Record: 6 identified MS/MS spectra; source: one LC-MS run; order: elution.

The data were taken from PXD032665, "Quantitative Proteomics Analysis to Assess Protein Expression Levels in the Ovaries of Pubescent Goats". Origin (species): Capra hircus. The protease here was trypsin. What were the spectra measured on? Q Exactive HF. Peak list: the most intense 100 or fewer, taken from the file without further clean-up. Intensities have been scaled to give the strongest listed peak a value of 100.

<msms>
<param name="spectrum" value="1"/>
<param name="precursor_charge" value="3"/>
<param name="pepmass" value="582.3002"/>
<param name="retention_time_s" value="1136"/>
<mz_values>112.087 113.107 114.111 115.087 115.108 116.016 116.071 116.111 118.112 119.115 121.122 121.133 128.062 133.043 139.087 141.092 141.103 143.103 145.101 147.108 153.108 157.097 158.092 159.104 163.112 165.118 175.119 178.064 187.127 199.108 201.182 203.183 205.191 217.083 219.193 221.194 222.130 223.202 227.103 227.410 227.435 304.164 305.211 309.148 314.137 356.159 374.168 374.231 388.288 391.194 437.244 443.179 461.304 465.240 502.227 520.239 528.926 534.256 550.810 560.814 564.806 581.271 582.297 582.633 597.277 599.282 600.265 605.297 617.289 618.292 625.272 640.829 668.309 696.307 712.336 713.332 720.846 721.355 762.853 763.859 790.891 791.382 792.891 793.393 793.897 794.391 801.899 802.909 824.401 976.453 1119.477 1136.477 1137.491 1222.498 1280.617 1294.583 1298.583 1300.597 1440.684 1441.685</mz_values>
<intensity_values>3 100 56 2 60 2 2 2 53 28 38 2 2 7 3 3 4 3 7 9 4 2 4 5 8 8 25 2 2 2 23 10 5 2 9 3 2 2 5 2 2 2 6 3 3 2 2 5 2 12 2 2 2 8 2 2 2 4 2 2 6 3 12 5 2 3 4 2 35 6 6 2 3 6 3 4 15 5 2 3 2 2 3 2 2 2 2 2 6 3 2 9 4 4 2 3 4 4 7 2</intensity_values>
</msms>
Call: (itraq8)-C(cam)C(cam)AK(itraq8)PESER 99%
Observed mass: 1743.879 Da
Fragment annotation: 113.107: reporter, 115.108: reporter, 114.111: reporter, 118.112: reporter, 121.122: reporter, 617.289: y5, 119.115: reporter, 175.119: y1, 582.297: prec 3+, 391.194: y3, 465.240: b1, 133.043: C(cam) immonium, 305.211: cleaved tag, 696.307: b3, 564.806: b4 2+, 625.272: b2, 618.292: y5 13C, 582.633: prec 3+ 13C, 600.265: y5-NH3, 158.092: y1-NH3, 309.148: y5 2+, 599.282: y5-H2O, 668.309: a3, 112.087: R-NH3 immonium, 520.239: y4, 597.277: a2, 374.168: y3-NH3, 443.179: internal PESE, 304.164: y2, 640.829: y8 2+, 116.111: reporter, 502.227: y4-H2O, 560.814: y7 2+, 437.244: a1

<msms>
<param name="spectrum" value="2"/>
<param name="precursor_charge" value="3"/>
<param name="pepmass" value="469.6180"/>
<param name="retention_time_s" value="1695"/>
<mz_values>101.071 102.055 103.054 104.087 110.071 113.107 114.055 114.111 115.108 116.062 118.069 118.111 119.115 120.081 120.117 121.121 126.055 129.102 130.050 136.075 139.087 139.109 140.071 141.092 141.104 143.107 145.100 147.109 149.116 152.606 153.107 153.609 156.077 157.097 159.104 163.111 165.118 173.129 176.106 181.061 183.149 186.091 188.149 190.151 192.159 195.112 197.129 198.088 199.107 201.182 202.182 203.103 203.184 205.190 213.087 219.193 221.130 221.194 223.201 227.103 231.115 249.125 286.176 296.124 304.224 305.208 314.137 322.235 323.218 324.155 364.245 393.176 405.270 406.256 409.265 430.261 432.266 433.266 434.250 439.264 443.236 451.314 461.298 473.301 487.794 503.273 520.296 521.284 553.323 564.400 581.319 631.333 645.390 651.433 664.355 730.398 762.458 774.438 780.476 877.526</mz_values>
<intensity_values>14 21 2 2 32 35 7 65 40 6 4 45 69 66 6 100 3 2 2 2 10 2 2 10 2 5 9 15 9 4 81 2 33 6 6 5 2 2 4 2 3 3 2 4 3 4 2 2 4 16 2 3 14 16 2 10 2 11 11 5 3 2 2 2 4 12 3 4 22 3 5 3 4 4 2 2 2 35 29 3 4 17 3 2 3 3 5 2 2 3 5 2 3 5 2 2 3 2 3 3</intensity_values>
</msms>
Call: (itraq8)-QPPESLK(itraq8) 90%
Protein: NADH dehydrogenase [ubiquinone] iron-sulfur protein 3, mitochondrial (NDUFS3, A0A8C2RQS1) | Observed mass: 1405.832 Da
Fragment annotation: 121.121: reporter, 119.115: reporter, 114.111: reporter, 118.111: reporter, 115.108: reporter, 113.107: reporter, 433.266: b1, 102.055: E immonium, 451.314: y1, 101.071: Q immonium, 120.117: reporter, 651.433: y3, 405.270: a1, 439.264: y5 2+, 780.476: y4, 877.526: y5, 564.400: y2, 487.794: y6 2+, 762.458: y4-H2O, 430.261: y5-H2O 2+

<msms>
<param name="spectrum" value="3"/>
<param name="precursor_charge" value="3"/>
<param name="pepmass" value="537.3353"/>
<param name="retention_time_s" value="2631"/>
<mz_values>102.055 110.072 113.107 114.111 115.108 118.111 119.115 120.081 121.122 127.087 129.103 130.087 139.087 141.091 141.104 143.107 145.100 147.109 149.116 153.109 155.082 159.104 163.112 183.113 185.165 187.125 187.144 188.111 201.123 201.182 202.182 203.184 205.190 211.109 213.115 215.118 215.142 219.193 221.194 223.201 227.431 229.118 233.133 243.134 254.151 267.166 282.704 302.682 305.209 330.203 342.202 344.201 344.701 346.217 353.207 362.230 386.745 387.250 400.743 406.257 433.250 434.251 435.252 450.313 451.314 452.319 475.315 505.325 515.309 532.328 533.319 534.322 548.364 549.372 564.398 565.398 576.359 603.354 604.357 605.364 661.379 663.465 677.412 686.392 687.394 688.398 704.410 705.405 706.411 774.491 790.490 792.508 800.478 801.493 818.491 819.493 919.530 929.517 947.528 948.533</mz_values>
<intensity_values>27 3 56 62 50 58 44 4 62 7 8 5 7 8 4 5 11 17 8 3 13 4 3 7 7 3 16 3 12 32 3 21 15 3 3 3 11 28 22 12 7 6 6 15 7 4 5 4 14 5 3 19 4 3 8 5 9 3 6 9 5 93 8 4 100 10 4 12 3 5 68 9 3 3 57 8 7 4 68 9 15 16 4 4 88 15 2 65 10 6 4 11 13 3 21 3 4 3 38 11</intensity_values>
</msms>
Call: (itraq8)-EVATIEVLK(itraq8) 99%
Protein: Methylenetetrahydrofolate reductase (MTHFR, A0A8C2RSE5) | Observed mass: 1608.984 Da
Fragment annotation: 451.314: y1, 434.251: b1, 687.394: b4-H2O, 533.319: b2, 604.357: b3, 705.405: b4, 114.111: reporter, 121.122: reporter, 118.111: reporter, 564.398: y2, 113.107: reporter, 115.108: reporter, 119.115: reporter, 947.528: b6, 102.055: E immonium, 818.491: b5, 663.465: y3, 243.134: internal IE, 688.398: b4-H2O 13C, 305.209: cleaved tag, 800.478: b5-H2O, 201.123: internal EV-CO, 505.325: a2, 948.533: b6 13C, 792.508: y4, 706.411: b4 13C, 452.319: y1 13C, 534.322: b2 13C, 605.364: b3 13C, 406.257: a1, 435.252: b1 13C, 565.398: y2 13C, 576.359: a3, 229.118: internal EV, 774.491: y4-H2O, 282.704: y2 2+, 790.490: a5, 677.412: a4, 919.530: a6, 342.202: internal IEV, 819.493: b5 13C, 515.309: b2-H2O, 929.517: b6-H2O

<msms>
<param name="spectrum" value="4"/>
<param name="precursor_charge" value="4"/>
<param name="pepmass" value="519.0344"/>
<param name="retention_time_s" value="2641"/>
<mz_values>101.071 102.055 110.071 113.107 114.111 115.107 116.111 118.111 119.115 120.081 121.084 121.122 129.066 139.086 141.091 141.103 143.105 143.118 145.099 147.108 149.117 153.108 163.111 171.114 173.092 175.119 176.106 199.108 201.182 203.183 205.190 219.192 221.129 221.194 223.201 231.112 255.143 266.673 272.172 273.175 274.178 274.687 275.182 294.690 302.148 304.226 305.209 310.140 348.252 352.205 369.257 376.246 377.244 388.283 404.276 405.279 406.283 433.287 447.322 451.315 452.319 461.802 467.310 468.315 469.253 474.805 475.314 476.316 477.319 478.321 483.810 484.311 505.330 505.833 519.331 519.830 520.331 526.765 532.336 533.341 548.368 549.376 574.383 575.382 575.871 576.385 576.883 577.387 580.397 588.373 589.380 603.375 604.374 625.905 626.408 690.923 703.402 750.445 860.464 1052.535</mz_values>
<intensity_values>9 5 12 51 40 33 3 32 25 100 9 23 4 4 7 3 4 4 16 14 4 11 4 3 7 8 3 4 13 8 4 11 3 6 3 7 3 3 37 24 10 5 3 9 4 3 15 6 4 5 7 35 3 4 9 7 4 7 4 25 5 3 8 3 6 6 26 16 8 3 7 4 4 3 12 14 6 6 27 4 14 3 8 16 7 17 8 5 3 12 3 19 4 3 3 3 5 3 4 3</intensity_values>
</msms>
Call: (itraq8)-AVGAFTAVDSFDHK(itraq8) 99%
Protein: Parvalbumin (PVALB, A0A8C2N9P8) | Observed mass: 2072.108 Da
Fragment annotation: 113.107: reporter, 114.111: reporter, 376.246: b1, 115.107: reporter, 118.111: reporter, 532.336: b3, 475.314: b2, 451.315: y1, 119.115: reporter, 121.122: reporter, 603.375: b4, 476.316: b2 13C, 575.382: a4, 305.209: cleaved tag, 110.071: H immonium, 588.373: y2, 294.690: y2 2+, 477.319: b2 13C2, 526.765: y6 2+, 469.253: y5 2+, 352.205: y3 2+, 452.319: y1 13C, 703.402: y3, 533.341: b3 13C, 447.322: a2, 348.252: a1, 604.374: b4 13C, 750.445: b5, 478.321: b2 13C3, 1052.535: y6, 589.380: y2 13C, 116.111: reporter

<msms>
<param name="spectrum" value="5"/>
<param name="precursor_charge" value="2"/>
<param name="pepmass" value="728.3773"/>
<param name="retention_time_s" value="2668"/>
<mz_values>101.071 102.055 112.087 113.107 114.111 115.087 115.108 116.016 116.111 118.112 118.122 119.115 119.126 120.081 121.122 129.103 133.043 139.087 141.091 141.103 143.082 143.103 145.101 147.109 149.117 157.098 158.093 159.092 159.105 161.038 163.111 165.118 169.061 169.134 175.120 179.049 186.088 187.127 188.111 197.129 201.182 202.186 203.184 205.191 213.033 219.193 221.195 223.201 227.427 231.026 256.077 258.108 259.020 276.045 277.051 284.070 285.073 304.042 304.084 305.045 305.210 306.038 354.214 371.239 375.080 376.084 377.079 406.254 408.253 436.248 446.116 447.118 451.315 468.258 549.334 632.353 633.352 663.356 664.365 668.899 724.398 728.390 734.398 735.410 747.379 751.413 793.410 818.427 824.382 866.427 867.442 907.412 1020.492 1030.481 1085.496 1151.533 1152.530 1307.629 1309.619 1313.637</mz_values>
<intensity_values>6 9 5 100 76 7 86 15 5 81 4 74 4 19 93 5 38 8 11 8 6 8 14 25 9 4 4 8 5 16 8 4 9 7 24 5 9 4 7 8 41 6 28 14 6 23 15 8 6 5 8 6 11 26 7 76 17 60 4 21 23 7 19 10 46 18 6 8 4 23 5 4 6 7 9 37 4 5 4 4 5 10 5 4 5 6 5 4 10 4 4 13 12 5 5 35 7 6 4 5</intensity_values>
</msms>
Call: (itraq8)-MIC(cam)DFNPVR 90%
Observed mass: 1454.740 Da
Fragment annotation: 113.107: reporter, 121.122: reporter, 115.108: reporter, 118.112: reporter, 114.111: reporter, 119.115: reporter, 133.043: C(cam) immonium, 632.353: y5, 175.120: y1, 436.248: b1, 305.210: cleaved tag, 354.214: y3-NH3, 907.412: y7, 1020.492: y8, 371.239: y3, 824.382: b4, 549.334: b2, 468.258: y4-NH3, 112.087: R-NH3 immonium, 747.379: y6, 116.111: reporter, 1085.496: b6, 118.122: reporter, 408.253: a1, 633.352: y5 13C, 158.093: y1-NH3

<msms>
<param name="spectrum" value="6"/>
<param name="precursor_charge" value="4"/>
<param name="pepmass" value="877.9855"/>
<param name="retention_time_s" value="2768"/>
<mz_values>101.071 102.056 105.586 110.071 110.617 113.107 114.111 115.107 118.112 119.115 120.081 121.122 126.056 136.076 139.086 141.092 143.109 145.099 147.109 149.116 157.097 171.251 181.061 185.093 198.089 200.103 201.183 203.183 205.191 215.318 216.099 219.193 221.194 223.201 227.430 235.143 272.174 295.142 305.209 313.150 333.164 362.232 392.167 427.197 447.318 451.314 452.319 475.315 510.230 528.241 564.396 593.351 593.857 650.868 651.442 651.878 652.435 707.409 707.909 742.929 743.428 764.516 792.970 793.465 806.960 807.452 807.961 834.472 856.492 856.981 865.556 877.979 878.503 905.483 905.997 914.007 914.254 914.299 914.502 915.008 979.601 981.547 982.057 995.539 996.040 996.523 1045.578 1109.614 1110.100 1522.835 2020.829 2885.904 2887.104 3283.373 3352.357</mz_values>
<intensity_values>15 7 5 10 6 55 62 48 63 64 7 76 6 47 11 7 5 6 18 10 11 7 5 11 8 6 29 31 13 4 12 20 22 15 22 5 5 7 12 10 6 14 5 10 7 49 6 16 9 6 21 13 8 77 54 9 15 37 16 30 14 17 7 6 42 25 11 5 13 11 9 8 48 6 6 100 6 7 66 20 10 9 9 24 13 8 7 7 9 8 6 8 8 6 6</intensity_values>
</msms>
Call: (itraq8)-GIYK(itraq8)DDIAQVDYVEPSQNTISLK(itraq8) 99%
Observed mass: 3507.913 Da
Fragment annotation: 914.007: b11 2+, 650.868: b6 2+, 121.122: reporter, 914.502: b11 2+ 13C, 119.115: reporter, 118.112: reporter, 114.111: reporter, 113.107: reporter, 651.442: y3, 451.314: y1, 115.107: reporter, 136.076: Y immonium, 806.960: b9 2+, 707.409: b7 2+, 742.929: b8 2+, 995.539: b12 2+, 564.396: y2, 915.008: b11 2+ 13C2, 764.516: y4, 475.315: b2, 707.909: b7 2+ 13C, 101.071: Q immonium, 362.232: b1, 743.428: b8 2+ 13C, 996.040: b12 2+ 13C, 593.351: b5 2+, 856.492: b10 2+, 305.209: cleaved tag, 216.099: internal SQ, 185.093: internal PS, 157.097: internal PS-CO, 313.150: internal PSQ, 979.601: y6, 865.556: y5, 593.857: b5 2+ 13C, 877.979: prec 4+, 102.056: E immonium, 447.318: a2, 452.319: y1 13C, 528.241: internal PSQNT, 200.103: internal AQ, 905.483: b11-NH3 2+